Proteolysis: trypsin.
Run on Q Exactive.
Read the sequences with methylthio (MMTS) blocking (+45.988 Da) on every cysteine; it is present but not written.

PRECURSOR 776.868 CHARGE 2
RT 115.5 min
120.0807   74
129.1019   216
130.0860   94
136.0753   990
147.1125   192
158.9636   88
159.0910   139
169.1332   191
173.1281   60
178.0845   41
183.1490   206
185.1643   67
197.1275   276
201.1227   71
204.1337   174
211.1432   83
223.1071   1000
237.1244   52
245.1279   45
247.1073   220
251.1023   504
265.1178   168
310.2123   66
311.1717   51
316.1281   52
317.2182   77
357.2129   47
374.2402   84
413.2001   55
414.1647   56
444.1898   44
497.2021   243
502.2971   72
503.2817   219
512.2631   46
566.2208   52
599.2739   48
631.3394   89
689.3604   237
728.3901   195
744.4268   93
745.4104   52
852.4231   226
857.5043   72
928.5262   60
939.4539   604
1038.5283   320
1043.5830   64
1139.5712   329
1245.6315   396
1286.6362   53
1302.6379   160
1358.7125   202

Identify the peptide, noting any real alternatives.
SYYTVSYWEQVK
Probability: 0.99

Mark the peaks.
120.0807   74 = ?
129.1019   216 = y1-H2O
130.0860   94 = y1-NH3
136.0753   990 = immonium Y
147.1125   192 = y1
158.9636   88 = ?
159.0910   139 = immonium W
169.1332   191 = ?
173.1281   60 = internal TV-CO
178.0845   41 = ?
183.1490   206 = ?
185.1643   67 = ?
197.1275   276 = ?
201.1227   71 = internal TV
204.1337   174 = ?
211.1432   83 = ?
223.1071   1000 = a2
237.1244   52 = internal YT-CO
245.1279   45 = ?
247.1073   220 = internal YT-H2O
251.1023   504 = b2
265.1178   168 = internal YT
310.2123   66 = ?
311.1717   51 = ?
316.1281   52 = internal WE
317.2182   77 = ?
357.2129   47 = y3-NH3
374.2402   84 = y3
413.2001   55 = ?
414.1647   56 = b3
444.1898   44 = internal WEQ
497.2021   243 = b4-H2O
502.2971   72 = ?
503.2817   219 = y4
512.2631   46 = ?
566.2208   52 = internal SYWE
599.2739   48 = ?
631.3394   89 = ?
689.3604   237 = y5
728.3901   195 = ?
744.4268   93 = ?
745.4104   52 = ?
852.4231   226 = y6
857.5043   72 = ?
928.5262   60 = ?
939.4539   604 = y7
1038.5283   320 = y8
1043.5830   64 = ?
1139.5712   329 = y9
1245.6315   396 = ?
1286.6362   53 = ?
1302.6379   160 = y10
1358.7125   202 = ?

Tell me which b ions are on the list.
b2 and b3.

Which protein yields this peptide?
Protein SNQ2 (SNQ2, P32568), residues 494 to 505.